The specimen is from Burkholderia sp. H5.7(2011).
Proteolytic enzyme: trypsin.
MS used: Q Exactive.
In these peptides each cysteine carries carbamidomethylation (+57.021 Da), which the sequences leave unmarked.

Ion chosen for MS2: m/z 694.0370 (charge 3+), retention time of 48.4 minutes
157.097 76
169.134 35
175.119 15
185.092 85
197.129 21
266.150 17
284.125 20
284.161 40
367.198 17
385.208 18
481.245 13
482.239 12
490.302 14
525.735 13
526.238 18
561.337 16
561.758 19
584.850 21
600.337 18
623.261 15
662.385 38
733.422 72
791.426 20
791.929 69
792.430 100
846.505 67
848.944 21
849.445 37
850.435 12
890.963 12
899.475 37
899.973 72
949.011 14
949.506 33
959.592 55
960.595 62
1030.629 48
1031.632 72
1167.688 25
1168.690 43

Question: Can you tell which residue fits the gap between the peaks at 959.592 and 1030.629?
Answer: The gap equals 71.037 and corresponds to alanine (A), which has a residue mass of 71.037.

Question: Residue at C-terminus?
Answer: Arginine [R].

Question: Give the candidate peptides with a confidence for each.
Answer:
1. SPVTNPDAMHALLATALTTR: confident

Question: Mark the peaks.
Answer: y1 (175.12), y4 (490.30), y5 (561.34), y6 (662.39), y7 (733.42), y8 (846.51), y9 (959.59), y10 (1030.63), y11 (1167.69), y15^2+ (791.43), b2 (185.09), b3 (284.16), b4 (385.21), b10^2+ (525.74), b3-18 (266.15), b4-18 (367.20), b5-18 (481.25), a2 (157.10), int(PV-28) (169.13), int(PV) (197.13), int(PDA) (284.13), int(PDAMHA) (623.26), y9 isotope (960.60)

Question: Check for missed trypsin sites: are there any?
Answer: Zero missed sites.

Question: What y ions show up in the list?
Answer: y1, y4, y5, y6, y7, y8, y9, y10, y11 and y15.